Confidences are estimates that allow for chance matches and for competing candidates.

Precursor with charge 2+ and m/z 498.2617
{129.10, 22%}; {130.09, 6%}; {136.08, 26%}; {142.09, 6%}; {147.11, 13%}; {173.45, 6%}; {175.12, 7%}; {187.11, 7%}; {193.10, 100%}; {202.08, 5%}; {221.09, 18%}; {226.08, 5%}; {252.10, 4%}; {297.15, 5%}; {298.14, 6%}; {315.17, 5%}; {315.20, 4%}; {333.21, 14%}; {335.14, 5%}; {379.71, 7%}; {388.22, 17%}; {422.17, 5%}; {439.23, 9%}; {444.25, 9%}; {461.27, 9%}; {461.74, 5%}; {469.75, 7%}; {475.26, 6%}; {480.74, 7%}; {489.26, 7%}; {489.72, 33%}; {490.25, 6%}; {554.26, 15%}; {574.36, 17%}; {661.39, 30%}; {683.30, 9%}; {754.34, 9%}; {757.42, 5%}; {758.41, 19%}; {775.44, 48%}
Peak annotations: 147.11 y1, 333.21 y2, 461.27 y3, 574.36 y4, 661.39 y5, 775.44 y6, 388.22 y6^2+, 469.75 y7^2+, 221.09 b2, 335.14 b3, 422.17 b4, 129.10 y1-18, 130.09 y1-17, 315.20 y2-18, 444.25 y3-17, 757.42 y6-18, 758.41 y6-17, 379.71 y6-17^2+, 193.10 a2, 489.26 precursor-18^2+, 202.08 internal NS, 315.17 internal QK(cm), 136.08 immonium Y
Likeliest peptide: GYNSLQK(cm)K (confidence 75%); else none of these (confidence 25%)
Measured neutral mass: 994.509 Da

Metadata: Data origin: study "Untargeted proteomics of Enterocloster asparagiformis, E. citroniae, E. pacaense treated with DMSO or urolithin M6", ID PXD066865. Sample conditions: material: cell lysate; treatment: vehicle (DMSO); time: 4 h. Enzyme: trypsin. Acquisition was done on Orbitrap Fusion.